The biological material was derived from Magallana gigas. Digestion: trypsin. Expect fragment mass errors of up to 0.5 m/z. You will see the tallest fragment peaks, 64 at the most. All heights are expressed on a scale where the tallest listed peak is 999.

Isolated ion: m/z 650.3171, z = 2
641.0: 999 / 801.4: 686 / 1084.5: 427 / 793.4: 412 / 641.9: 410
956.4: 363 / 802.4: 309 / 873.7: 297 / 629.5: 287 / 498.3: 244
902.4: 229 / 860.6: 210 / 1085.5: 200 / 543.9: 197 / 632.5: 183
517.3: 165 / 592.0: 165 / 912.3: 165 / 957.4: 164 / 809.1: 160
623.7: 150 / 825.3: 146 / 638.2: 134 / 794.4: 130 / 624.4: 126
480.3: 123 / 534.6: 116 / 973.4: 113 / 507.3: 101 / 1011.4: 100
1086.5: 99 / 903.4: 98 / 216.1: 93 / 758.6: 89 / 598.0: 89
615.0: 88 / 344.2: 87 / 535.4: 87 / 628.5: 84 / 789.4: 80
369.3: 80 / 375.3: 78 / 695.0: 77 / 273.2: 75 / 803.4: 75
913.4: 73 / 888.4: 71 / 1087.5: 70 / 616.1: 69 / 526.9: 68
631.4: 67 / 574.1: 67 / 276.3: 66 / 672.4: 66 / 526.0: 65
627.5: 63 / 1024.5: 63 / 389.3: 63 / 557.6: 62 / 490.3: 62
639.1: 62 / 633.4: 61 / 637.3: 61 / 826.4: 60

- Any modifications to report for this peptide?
  No modification to report.

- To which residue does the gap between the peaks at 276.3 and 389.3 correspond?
  Peak-to-peak difference 113.0; matches leucine or isoleucine (L/I), residue mass 113.1.

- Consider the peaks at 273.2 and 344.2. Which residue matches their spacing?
  For a gap of 71.0, the match is alanine (A), with residue mass 71.0.

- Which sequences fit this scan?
  SQGAYFEQITR
Chance of being right: 99%

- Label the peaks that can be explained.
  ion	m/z
b2	216.1
b3	273.2
y2	276.3
b4	344.2
y3	389.3
b5-NH3	490.3
b5	507.3
y4	517.3
b6-NH3	637.3
parent-H2O^2	641.0
y6	793.4
y6 iso1	794.4
y7	956.4
y7 iso1	957.4
b9	1024.5
y9	1084.5
y9 iso1	1085.5